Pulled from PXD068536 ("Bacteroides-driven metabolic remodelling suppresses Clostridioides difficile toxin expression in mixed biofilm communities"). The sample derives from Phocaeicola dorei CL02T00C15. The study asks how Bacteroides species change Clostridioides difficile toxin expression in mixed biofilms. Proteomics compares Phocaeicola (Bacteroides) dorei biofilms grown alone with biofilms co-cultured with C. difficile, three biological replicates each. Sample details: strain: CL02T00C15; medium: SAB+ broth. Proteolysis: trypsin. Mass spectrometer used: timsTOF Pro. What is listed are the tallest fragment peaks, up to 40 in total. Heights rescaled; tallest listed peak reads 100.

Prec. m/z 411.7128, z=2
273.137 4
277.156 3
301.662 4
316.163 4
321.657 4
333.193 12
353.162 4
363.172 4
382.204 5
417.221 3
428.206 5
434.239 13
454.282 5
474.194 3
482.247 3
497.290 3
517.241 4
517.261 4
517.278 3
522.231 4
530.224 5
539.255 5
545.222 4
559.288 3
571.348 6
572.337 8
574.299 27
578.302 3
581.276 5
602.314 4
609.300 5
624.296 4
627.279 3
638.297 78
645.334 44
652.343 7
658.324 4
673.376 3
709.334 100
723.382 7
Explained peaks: 316.163: y2-NH3, 333.193: y2, 434.239: y3, 517.278: y4-CH4SO, 574.299: y5-CH4SO, 581.276: y4, 638.297: y5, 645.334: y6-CH4SO, 709.334: y6
Putative peptide: LAGM(ox)TWK (99%)
Bonds covered: 5 of 6; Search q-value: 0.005; Stretches of unproven order: W6-K7